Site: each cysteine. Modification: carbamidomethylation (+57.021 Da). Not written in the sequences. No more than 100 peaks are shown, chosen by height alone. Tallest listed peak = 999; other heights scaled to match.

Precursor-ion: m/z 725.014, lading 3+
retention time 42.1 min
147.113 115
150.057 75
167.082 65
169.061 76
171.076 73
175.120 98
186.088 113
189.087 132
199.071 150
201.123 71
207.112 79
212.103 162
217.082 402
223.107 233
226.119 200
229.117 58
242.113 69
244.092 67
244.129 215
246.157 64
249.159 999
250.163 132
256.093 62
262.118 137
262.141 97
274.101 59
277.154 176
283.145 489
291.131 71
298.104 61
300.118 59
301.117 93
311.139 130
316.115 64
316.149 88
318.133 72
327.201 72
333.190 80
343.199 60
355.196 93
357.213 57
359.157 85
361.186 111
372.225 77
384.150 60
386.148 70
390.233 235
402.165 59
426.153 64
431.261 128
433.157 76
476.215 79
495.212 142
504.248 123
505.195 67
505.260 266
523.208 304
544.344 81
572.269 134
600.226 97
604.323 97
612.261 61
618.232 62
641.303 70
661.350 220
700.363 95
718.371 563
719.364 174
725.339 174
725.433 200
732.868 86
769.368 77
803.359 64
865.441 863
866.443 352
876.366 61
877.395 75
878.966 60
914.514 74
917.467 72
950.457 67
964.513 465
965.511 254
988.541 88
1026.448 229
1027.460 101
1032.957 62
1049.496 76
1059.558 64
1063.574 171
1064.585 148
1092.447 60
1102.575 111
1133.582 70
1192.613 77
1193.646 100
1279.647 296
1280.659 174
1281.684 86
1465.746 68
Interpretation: YLTDTDGQSEVVFGGVDKDK
Match probability: 99%
Lower-ranked matches: none in contention
Modified residues: none; Monoisotopic mass: 2172.0223 Da; Bonds covered: 14 of 19; From protein: Vacuolar protease A (MMYC01_206051, A0A175VZZ4); Location: 226-245; Organism: Madurella mycetomatis; Precursor neutral mass: 2172.020 Da; Termini: one end was not made by the enzyme; Order not shown by the fragments: Y1-L2, T3-D6, G7-Q8
What each peak is: 147.11 = y1; 262.14 = y2; 390.23 = y3; 505.26 = y4; 604.32 = y5; 661.35 = y6; 718.37 = y7; 865.44 = y8; 964.51 = y9; 1063.57 = y10; 1192.61 = y11; 1279.65 = y12; 732.87 = y14^2; 277.15 = b2; 244.13 = y2-18; 372.23 = y3-18; 700.36 = y7-18; 876.37 = b8-18; 1092.45 = b10-18; 249.16 = a2; 256.09 = internal TDG-18; 262.12 = internal FGG; 274.10 = internal TDG; 316.15 = internal SEV; 343.20 = internal VDK; 359.16 = internal DKD; 361.19 = internal VFGG; 433.16 = internal TDTD; 250.16 = a2 M+1; 866.44 = y8 M+1; 965.51 = y9 M+1; 1064.59 = y10 M+1; 1280.66 = y12 M+1

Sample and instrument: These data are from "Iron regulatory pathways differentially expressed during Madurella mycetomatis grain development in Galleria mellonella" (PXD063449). This one is from Madurella mycetomatis. Sample conditions: strain: MM55; material: mycelia; treatment: iron limitation; time: 7 days; medium: iron-deplete yeast nitrogen base with glucose and glutamine, pH 6.5; extract: SDS lysate, FASP tryptic digest. The digest was prepared with trypsin. Peptides were fragmented with HCD and the spectra were recorded on Q Exactive.